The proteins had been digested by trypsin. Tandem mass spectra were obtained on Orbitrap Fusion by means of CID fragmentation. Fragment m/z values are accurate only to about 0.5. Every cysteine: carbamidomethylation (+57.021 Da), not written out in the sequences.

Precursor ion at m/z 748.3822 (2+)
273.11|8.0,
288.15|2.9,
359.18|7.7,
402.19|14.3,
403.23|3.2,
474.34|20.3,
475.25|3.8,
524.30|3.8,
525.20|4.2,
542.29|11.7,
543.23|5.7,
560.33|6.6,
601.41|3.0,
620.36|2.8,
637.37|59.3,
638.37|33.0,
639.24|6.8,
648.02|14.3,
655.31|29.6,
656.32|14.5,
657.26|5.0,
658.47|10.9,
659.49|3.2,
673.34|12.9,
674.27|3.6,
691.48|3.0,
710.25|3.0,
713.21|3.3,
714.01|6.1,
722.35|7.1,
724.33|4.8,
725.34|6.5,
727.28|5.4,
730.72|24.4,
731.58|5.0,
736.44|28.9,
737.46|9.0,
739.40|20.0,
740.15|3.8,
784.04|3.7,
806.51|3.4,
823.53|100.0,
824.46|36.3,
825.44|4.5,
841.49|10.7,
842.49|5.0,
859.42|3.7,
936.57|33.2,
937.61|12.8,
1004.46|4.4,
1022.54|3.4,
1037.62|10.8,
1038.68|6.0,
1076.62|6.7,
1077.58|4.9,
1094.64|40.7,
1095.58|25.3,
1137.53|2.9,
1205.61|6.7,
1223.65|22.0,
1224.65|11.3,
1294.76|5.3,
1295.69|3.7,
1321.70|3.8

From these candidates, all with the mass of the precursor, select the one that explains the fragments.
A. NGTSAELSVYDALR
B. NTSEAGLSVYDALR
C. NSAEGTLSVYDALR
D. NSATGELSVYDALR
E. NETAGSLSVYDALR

Answer C: NSAEGTLSVYDALR. b and y ions that find a matching peak: 16 for A, 14 for B, 21 for C, 18 for D and 14 for E.

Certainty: very high, 99%
Annotation:
mz,ion
273.11,b3
288.15,y2
359.18,y3
402.19,b4
403.23,b4 iso1
474.34,y4
475.25,y4 iso1
542.29,b6-H2O
560.33,b6
620.36,y5-NH3
637.37,y5
648.02,y12^2
655.31,b7-H2O
673.34,b7
674.27,b7 iso1
691.48,y13^2
736.44,y6
737.46,y6 iso1
739.40,p-H2O^2
806.51,y7-NH3
823.53,y7
824.46,y7 iso1
841.49,b9-H2O
859.42,b9
936.57,y8
937.61,y8 iso1
1004.46,b10-H2O
1022.54,b10
1037.62,y9
1038.68,y9 iso1
1076.62,y10-H2O
1094.64,y10
1095.58,y10 iso1
1137.53,b11
1205.61,y11-H2O
1223.65,y11
1224.65,y11 iso1
1294.76,y12
1295.69,y12 iso1
1321.70,b13